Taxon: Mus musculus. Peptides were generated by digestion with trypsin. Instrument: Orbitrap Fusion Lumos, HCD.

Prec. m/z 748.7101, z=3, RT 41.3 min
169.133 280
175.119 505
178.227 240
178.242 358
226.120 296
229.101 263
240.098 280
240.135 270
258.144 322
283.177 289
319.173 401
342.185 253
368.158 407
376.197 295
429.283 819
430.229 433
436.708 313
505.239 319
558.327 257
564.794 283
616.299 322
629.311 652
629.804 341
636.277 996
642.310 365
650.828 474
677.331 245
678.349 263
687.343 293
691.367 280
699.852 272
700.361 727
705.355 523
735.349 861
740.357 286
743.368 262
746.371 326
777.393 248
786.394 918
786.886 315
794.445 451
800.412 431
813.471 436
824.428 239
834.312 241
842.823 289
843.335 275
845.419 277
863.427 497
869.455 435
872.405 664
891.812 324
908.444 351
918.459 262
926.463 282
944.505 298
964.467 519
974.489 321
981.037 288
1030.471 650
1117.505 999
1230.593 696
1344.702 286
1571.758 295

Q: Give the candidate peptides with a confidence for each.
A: KSVDKDPMLLSGTHVMEGSGR
Est. probability: 0.99

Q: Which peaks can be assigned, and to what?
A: 1117.505 y11, 636.277 y6, 786.394 y15(2+), 735.349 y7, 1230.593 y12, 872.405 y8, 1030.471 y10, 175.119 y1, 430.229 b4, 319.173 y3, 258.144 internal LSG, 505.239 y5, 436.708 y8(2+), 376.197 y4, 1571.758 y15, 926.463 b17-17(2+), 240.135 internal LSG-18, 678.349 b13-17(2+), 558.327 b5, 342.185 internal PML, 777.393 y15-18(2+)